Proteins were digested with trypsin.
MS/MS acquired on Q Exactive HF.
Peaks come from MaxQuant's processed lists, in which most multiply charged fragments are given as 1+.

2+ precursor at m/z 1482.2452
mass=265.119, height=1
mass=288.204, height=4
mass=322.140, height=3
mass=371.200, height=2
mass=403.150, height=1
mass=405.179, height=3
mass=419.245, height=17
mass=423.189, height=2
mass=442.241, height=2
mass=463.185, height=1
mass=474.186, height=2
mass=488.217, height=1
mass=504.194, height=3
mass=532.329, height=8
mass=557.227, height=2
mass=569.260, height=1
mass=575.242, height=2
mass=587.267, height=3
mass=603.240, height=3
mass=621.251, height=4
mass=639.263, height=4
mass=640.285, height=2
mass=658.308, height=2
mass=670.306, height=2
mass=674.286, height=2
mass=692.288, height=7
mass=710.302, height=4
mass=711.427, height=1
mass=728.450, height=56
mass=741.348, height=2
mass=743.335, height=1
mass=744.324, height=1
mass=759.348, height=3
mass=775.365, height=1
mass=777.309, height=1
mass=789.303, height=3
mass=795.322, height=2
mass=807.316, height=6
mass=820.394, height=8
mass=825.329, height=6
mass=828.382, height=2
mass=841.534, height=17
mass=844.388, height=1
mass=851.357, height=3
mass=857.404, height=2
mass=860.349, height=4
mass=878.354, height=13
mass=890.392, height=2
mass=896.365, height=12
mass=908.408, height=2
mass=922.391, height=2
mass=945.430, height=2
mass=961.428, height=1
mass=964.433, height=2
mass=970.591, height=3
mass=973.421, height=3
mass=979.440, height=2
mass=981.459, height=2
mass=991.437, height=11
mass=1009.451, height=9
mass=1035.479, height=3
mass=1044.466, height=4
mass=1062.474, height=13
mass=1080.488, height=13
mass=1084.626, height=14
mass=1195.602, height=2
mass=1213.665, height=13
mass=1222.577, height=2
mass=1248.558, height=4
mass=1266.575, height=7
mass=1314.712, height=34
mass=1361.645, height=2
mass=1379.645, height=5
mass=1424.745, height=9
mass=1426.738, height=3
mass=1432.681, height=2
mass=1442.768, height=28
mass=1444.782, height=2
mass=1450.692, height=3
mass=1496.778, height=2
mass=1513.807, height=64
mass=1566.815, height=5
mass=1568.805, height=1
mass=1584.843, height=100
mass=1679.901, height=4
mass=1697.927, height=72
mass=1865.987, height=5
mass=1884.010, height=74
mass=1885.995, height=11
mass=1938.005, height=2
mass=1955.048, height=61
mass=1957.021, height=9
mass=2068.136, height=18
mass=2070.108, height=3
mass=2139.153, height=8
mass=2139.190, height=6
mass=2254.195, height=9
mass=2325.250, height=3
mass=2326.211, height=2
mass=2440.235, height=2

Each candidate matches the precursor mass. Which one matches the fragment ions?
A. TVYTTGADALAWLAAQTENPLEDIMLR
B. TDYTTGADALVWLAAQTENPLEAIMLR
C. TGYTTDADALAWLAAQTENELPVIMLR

C

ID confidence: 99%
Fragment matches:
y2 288.204
y3 419.245
y4 532.329
y6 728.450
y7 841.534
y9 1084.626
y10 1213.665
y11 1314.712
y12 1442.768
y13 1513.807
y14 1584.843
y15 1697.927
y16 1884.010
y17 1955.048
y18 2068.136
y19 2139.153
y20 2254.195
y21 2325.250
b3 322.140
b4 423.189
b6 639.263
b7 710.302
b8 825.329
b9 896.365
b10 1009.451
b11 1080.488
b12 1266.575
b13 1379.645
b14 1450.692
y6-NH3 711.427
y13-NH3 1496.778
y16-H2O 1865.987
y17-NH3 1938.005
b4-H2O 405.179
b6-H2O 621.251
b7-H2O 692.288
b8-H2O 807.316
b9-H2O 878.354
b10-H2O 991.437
b11-H2O 1062.474
b12-H2O 1248.558
b13-H2O 1361.645
b14-H2O 1432.681
a10 981.459
int YT 265.119
int TDAD 403.150
int TENE 474.186